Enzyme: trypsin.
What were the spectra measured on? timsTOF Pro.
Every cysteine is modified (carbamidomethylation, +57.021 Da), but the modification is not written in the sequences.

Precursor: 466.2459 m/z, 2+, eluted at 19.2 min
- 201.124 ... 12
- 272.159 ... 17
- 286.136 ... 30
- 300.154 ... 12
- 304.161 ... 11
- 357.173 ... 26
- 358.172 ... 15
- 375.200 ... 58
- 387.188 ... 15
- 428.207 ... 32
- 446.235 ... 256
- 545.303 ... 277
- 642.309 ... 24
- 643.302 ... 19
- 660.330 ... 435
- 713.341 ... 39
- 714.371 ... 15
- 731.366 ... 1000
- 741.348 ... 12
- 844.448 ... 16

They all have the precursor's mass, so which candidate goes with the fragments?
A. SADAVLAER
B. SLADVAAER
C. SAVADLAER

SLADVAAER, labeled B.

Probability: 0.99
Peak assignments: b2 201.12, b3 272.16, int. LAD 300.15, y2 304.16, int. ADVA 357.17, y3-NH3 358.17, y3 375.20, b4 387.19, y4 446.24, y5 545.30, y6-H2O 642.31, y6-NH3 643.30, y6 660.33, y7 731.37, y8 844.45